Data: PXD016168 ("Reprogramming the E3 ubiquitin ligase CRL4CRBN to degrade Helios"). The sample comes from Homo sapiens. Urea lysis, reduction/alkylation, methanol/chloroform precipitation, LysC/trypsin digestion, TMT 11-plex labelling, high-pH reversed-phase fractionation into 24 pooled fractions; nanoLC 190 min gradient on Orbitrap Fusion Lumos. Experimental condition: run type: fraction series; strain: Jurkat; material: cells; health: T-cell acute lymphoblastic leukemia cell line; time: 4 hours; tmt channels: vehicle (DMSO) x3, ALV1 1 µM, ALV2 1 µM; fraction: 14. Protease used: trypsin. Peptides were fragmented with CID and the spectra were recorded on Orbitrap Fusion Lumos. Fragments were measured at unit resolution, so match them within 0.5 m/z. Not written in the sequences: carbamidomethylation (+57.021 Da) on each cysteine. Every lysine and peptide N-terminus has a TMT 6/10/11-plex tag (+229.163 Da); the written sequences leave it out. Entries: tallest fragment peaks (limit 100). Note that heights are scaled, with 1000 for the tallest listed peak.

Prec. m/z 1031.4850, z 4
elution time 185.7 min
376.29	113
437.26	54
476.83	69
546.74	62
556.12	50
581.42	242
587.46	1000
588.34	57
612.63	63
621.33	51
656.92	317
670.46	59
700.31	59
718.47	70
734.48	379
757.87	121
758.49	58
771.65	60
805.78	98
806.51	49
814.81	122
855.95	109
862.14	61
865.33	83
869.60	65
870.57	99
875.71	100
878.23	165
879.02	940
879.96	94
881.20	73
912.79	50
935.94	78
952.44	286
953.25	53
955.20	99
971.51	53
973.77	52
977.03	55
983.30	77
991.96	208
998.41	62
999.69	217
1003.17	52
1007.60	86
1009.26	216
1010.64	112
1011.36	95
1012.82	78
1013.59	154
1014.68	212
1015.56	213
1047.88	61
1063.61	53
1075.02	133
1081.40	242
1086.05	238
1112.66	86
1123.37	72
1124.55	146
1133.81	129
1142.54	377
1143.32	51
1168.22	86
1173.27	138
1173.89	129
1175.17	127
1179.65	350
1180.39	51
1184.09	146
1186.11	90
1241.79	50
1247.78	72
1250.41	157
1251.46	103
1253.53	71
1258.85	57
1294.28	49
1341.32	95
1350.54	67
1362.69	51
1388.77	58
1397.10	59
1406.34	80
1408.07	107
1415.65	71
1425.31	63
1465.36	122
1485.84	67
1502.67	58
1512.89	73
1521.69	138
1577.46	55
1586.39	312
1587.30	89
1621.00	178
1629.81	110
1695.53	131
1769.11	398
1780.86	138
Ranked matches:
#1 ALHGEATNSMASDNQPEGMISESLDNLESMM[+15.9949]PNK, probability 60%
#2 ALHGEATNSMASDNQPEGMISESLDNLESM[+15.9949]MPNK, probability 35%
From protein: Double-stranded RNA-specific adenosine deaminase (ADAR, P55265)
Position in protein: 679-712
Labelled peaks for the first candidate: [(376.29, "y1"), (476.83, "y6^2"), (587.46, "y3"), (588.34, "y3 iso1"), (621.33, "b10^2"), (656.92, "b11^2"), (734.48, "y4"), (757.87, "b13^2"), (814.81, "b14^2"), (865.33, "y5"), (879.02, "b15^2"), (952.44, "y6"), (953.25, "y6 iso1"), (977.03, "y15^2"), (991.96, "b17^2"), (1063.61, "y7-H2O"), (1081.40, "y7"), (1086.05, "b19^2"), (1133.81, "b20-H2O^2"), (1142.54, "b20^2"), (1175.17, "y19-H2O^2"), (1184.09, "y19^2"), (1186.11, "b21^2"), (1250.41, "b22^2"), (1294.28, "b23^2"), (1350.54, "b24^2"), (1362.69, "y22^2"), (1406.34, "y23^2"), (1408.07, "b25^2"), (1465.36, "b26^2"), (1521.69, "b27^2"), (1586.39, "b28^2"), (1621.00, "b29-H2O^2"), (1629.81, "b29^2"), (1695.53, "b30^2"), (1769.11, "b31^2")]